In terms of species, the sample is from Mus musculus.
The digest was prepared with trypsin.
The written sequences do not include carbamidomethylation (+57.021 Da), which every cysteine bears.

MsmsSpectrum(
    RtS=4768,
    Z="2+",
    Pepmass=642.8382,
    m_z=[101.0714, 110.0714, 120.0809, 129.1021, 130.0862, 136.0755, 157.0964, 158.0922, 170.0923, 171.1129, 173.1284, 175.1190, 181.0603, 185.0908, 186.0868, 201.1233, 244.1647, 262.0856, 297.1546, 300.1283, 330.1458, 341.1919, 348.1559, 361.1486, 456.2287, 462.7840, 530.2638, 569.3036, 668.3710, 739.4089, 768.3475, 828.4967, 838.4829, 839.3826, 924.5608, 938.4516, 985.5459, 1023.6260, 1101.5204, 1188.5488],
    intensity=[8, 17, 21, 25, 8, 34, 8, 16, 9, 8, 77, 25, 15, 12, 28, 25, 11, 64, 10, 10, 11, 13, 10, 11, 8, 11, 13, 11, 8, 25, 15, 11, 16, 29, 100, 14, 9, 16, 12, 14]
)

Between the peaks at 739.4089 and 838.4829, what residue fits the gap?
The distance between the peaks is 99.0740, which fits the residue mass of valine (V), 99.0684.

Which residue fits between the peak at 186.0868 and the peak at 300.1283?
Gap of 114.0415 observed, consistent with residue mass 114.0429 for asparagine (N).

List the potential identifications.
NANFVAVLDHGK [almost certain, 99%]

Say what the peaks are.
Imm-H	110.07
Imm-F	120.08
y1-H2O	129.10
y1-NH3	130.09
a2	158.09
b2	186.09
b3	300.13
y3	341.19
y5	569.30
y6	668.37
y7	739.41
y8	838.48
y9	985.55

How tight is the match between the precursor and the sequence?
The deviation from the calculated m/z of 642.8384 is -0.3 ppm.

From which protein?
ATP-binding cassette sub-family B member 10, mitochondrial (Abcb10, Q9JI39), residues 662 to 673.